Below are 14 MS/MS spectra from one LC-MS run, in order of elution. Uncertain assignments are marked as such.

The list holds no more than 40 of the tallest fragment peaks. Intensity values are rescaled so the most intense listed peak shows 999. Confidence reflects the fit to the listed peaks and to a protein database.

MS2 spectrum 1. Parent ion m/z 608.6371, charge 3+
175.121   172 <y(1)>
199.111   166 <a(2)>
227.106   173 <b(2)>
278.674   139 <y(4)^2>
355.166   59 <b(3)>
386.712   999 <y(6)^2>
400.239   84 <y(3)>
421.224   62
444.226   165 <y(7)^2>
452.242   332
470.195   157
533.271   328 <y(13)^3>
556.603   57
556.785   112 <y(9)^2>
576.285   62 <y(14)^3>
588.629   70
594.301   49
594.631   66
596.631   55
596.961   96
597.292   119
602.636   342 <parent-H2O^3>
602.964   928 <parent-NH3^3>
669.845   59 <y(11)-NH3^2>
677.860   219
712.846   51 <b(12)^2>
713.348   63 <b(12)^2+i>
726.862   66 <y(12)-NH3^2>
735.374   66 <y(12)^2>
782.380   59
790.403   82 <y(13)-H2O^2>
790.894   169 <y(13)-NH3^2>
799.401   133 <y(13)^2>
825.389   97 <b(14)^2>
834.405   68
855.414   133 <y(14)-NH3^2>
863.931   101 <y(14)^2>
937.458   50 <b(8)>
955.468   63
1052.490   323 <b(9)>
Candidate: PEQNSRPQN[Deamidated]SERPQR
ID confidence: firm, 98%
PTMs: deamidation on N9
Matched intensity: 78%
Backbone bonds with an ion: 9 of 14

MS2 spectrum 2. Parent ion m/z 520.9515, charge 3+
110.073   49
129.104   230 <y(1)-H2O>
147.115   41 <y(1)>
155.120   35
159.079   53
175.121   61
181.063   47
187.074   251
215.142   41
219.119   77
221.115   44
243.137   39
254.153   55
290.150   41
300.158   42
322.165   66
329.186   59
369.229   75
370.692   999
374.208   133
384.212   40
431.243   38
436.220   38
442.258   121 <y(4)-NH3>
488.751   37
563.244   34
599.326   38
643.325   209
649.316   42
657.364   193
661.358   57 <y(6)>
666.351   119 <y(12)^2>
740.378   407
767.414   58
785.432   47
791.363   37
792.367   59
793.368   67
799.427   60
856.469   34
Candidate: TKADQDKLSN[Deamidated]AIQK
ID confidence: speculative, 25%
Not ruled out: TKADQDKLSNAIQ[Deamidated]K - speculative, 5%

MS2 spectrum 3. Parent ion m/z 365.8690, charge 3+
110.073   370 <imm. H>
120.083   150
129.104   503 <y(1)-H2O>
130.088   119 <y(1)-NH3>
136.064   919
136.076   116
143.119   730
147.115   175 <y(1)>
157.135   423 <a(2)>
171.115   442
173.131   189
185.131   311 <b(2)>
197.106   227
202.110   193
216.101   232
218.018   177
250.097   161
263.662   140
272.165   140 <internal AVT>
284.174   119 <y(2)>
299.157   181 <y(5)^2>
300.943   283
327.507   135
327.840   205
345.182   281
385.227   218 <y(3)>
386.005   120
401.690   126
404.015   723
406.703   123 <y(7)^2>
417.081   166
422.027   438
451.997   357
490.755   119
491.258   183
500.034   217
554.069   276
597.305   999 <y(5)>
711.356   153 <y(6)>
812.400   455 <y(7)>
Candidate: IAVTNPDTHK
ID confidence: firm, 99%
PTMs: none
Matched intensity: 37%
Backbone bonds with an ion: 7 of 9

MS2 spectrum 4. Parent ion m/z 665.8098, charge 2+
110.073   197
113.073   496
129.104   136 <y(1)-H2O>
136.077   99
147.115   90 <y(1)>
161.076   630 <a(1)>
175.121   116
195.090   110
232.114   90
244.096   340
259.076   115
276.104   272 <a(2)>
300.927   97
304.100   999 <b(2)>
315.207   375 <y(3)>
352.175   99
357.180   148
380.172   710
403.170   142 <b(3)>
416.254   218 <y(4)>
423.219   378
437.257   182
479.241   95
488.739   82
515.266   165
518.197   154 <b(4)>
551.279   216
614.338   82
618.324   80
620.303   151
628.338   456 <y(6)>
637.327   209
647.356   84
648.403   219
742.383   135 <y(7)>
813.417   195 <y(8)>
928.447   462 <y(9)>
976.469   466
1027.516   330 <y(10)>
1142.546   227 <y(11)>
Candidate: [Carbamidomethyl]-MDVDANPDTPAK
ID confidence: fair, 75%
Not ruled out: M[Carbamidomethyl]DVDANPDTPAK - speculative, 10%

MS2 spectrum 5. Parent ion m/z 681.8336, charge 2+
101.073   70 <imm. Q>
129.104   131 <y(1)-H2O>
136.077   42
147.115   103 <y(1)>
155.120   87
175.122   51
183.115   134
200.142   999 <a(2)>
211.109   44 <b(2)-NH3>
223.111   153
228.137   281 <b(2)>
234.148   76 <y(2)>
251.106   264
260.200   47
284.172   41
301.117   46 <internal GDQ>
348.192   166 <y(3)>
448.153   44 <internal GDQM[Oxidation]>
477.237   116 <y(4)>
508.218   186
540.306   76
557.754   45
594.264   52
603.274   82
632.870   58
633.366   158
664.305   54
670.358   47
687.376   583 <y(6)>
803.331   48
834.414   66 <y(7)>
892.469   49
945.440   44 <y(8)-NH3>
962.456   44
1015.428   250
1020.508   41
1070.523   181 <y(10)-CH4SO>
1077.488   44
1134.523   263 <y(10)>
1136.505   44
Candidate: NLGDQM[Oxidation]PLENSK at M+1
ID confidence: firm, 99%
PTMs: oxidation on M6
Matched intensity: 61%
Backbone bonds with an ion: 7 of 11

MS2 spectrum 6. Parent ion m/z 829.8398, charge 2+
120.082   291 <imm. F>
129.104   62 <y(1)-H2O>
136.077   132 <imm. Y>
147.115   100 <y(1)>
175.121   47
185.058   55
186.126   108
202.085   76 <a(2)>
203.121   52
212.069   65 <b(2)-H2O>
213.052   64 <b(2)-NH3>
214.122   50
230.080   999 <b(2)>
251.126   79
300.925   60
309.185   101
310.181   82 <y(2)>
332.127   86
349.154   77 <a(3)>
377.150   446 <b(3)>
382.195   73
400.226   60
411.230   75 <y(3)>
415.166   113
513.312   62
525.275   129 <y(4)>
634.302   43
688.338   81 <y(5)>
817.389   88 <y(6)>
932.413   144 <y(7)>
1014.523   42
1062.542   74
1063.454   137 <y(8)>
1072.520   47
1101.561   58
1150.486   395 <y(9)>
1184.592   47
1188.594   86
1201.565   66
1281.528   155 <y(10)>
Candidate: DNFMSMDEYNTYK at M+1
ID confidence: firm, 99%
PTMs: none
Matched intensity: 72%
Backbone bonds with an ion: 11 of 12
Protein: LysM peptidoglycan-binding domain-containing protein (C122C_0532, A0A9Q3SY70)
Residues: 170-182

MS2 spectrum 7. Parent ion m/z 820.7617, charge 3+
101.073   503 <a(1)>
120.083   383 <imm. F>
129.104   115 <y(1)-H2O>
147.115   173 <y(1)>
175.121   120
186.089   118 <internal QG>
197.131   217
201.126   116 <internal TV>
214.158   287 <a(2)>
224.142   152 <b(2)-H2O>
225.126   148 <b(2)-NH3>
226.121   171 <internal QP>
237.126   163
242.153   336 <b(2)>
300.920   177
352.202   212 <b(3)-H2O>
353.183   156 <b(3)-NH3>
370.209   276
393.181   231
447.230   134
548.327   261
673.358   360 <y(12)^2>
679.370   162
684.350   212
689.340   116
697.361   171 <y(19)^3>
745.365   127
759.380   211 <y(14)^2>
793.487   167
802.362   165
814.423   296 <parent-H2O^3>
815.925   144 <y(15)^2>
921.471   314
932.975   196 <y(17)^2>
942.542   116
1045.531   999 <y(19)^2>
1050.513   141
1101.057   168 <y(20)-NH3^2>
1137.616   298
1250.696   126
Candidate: QLQPQSFIGDWRPETGSQGTVK at M+1
ID confidence: good, 90%
PTMs: none
Matched intensity: 61%
Backbone bonds with an ion: 7 of 21

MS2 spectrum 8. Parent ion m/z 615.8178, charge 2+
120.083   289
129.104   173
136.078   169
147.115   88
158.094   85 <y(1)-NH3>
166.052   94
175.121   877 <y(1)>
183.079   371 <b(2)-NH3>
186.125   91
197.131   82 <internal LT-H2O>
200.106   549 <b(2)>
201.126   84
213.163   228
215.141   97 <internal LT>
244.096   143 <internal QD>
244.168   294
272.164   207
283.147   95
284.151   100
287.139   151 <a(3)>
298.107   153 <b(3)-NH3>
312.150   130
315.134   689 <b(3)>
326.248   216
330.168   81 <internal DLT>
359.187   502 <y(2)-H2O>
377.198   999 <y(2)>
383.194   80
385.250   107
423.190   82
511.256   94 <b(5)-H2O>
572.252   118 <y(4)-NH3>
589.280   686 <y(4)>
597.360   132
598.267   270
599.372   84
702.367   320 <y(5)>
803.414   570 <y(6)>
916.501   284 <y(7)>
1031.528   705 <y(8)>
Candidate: AQDLTLPDW[Oxidation]R
ID confidence: fair, 75%

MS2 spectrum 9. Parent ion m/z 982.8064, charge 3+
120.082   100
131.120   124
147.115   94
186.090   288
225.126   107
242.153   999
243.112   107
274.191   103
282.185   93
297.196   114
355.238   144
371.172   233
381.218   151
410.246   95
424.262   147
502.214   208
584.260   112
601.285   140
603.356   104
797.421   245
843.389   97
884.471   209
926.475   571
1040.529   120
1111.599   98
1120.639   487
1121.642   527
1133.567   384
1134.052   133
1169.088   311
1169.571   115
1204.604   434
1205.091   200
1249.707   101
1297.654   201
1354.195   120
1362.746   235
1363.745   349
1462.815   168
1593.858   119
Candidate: no confident match

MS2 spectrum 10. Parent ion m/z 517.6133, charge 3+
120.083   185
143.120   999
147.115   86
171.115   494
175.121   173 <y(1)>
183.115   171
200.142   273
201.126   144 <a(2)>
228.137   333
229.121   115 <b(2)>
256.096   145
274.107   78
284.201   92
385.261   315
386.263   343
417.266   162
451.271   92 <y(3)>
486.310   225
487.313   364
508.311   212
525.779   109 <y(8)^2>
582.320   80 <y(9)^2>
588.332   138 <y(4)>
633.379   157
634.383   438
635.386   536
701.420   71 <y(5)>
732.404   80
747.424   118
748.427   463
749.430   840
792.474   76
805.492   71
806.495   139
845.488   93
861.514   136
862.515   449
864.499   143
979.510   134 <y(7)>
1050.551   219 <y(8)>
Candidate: IDSAIADYLHYIR at M+1
ID confidence: good, 90%
PTMs: none
Matched intensity: 13%
Backbone bonds with an ion: 8 of 12
Protein: Tyrosine recombinase XerD (xerD, A0ABP2B1K2)
Residues: 5-17

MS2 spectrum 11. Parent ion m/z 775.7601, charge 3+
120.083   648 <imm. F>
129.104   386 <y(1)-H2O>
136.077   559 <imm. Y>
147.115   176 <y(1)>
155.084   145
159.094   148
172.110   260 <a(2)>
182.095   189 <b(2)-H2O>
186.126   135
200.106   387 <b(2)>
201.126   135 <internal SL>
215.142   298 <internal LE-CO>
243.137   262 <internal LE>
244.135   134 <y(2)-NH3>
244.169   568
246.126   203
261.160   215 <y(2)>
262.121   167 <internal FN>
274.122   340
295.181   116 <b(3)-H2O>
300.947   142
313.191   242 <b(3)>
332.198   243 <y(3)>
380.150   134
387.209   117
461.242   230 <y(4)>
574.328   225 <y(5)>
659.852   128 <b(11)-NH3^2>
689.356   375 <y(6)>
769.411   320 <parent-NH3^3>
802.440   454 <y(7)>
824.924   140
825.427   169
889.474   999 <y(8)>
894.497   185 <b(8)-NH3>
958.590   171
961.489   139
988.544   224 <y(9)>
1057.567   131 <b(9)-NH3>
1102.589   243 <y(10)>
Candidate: QAIIDKLEYFNVSLDIEANK at M+2
ID confidence: firm, 99%
PTMs: none
Matched intensity: 76%
Backbone bonds with an ion: 12 of 19
Protein: Acetate kinase (ackA, A0A9Q3SYF9)
Residues: 361-380

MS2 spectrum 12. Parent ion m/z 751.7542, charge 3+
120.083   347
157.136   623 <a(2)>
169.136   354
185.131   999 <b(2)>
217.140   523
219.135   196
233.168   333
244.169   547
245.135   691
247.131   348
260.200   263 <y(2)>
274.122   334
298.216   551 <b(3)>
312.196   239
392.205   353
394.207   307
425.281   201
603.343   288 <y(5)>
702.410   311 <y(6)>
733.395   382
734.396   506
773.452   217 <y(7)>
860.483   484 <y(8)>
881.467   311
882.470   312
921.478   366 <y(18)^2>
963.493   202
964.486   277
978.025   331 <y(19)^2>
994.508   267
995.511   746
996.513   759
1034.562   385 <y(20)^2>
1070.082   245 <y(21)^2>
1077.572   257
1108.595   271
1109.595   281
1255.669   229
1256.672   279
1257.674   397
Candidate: IALLSDVHGNSTALSAVVEDLK at M+1
ID confidence: good, 90%
PTMs: none
Matched intensity: 33%
Backbone bonds with an ion: 9 of 21

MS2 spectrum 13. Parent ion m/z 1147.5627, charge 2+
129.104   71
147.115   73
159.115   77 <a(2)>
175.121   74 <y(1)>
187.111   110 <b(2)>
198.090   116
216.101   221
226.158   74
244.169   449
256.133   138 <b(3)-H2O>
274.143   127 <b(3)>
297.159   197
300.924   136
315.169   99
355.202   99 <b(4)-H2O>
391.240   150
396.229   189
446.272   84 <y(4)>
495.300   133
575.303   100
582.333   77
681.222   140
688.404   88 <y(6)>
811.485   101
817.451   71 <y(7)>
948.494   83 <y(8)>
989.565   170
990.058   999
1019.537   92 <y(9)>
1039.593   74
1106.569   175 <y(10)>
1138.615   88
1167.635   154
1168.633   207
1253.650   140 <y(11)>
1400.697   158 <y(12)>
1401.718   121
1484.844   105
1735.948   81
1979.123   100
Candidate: SVSVSGDGGFFFSAMELETAVR at M+1
ID confidence: good, 90%
PTMs: none
Matched intensity: 26%
Backbone bonds with an ion: 11 of 21

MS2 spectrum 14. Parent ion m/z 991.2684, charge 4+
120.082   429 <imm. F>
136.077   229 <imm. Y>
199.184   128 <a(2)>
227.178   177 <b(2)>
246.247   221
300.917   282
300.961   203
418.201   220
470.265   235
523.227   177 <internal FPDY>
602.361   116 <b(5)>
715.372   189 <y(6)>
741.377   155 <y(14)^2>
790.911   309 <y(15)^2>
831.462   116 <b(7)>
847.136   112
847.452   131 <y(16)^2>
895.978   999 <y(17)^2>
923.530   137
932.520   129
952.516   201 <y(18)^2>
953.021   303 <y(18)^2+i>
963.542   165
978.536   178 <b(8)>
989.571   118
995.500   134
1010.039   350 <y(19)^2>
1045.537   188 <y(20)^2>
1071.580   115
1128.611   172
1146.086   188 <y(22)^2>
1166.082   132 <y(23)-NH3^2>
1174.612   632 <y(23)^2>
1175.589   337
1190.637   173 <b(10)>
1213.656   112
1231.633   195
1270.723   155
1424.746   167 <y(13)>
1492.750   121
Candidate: LLEFVTQFPDYFIGSNADLPIVGGSILSHDHFQAGR at M+1
ID confidence: good, 85%
Not ruled out: LLEFVTQFPDYFIGSN[Deamidated]ADLPIVGGSILSHDHFQAGR - speculative, 5%
PTMs: none
Matched intensity: 64%
Backbone bonds with an ion: 16 of 35

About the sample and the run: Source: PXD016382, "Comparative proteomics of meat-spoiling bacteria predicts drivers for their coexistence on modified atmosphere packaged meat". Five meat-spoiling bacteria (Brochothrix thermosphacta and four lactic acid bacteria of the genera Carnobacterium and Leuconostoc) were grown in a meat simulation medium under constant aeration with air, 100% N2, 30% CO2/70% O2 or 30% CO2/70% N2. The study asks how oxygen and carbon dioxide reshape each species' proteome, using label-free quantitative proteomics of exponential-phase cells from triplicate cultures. Sample details: material: bacterial cells; medium: meat simulation medium; time: exponential growth phase. The digestion used trypsin. How were the spectra acquired? On Q Exactive HF-X, using HCD.